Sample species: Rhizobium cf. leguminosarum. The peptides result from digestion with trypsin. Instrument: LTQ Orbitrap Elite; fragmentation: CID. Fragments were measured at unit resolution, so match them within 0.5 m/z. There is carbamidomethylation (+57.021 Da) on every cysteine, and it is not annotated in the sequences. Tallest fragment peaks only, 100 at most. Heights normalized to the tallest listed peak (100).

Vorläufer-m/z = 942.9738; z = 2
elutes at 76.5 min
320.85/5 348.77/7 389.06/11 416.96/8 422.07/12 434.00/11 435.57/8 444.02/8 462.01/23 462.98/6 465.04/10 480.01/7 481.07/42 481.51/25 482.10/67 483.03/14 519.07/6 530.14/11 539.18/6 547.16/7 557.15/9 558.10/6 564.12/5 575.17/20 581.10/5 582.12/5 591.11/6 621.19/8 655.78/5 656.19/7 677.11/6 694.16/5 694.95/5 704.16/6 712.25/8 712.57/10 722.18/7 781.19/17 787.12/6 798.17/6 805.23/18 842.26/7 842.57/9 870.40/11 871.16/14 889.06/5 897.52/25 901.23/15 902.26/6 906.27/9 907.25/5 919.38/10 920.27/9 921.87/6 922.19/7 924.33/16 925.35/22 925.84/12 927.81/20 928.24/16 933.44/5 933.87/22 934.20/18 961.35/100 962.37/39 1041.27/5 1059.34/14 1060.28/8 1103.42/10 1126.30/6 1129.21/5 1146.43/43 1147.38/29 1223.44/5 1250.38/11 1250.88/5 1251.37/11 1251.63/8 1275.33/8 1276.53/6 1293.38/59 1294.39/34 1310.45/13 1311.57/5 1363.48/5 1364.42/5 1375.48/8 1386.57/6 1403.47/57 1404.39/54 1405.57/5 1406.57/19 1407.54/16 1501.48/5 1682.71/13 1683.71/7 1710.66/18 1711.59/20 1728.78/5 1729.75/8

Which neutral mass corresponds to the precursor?
1883.933 Da, where the mass equals 2 times (m/z − 1.00728).

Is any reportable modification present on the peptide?
Modifications to report: none.

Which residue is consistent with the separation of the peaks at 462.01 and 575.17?
They sit 113.16 apart, and that matches leucine or isoleucine (L/I) (residue mass 113.08).

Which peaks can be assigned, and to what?
y4 (482.10), y6 (798.17), y7 (961.35), y9²⁺ (582.12), y10 (1310.45), y10²⁺ (655.78), y11²⁺ (712.25), y13²⁺ (842.57), b5 (462.01), b6 (575.17), b7 (722.18), b9 (924.33), b12 (1403.47), b15 (1710.66), y5-NH3 (621.19), y9-NH3 (1146.43), y11-NH3 (1406.57), b5-H2O (444.02), b6-H2O (557.15), b7-H2O (704.16), b9-H2O (906.27), b12-NH3 (1386.57), a5 (434.00), a6 (547.16), a7 (694.16), a12 (1375.48), a15 (1682.71), y6-NH3 or a8 (781.19), y8-NH3 or a10 (1059.34), parent-H2O²⁺ (933.87), b5 13C (462.98), y4 13C (483.03), b9-H2O 13C (907.25), y7 13C (962.37), y9-NH3 13C (1147.38), y10 13C (1311.57), b12 13C (1404.39), y11-NH3 13C (1407.54), b15 13C (1711.59)

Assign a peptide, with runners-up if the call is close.
SGGFLIFSDYCRPPIR
Posterior probability: 0.99

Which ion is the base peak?
m/z: 961.35 | Ion: y7 | Description: the last 7 residues (YCRPPIR), charge 1+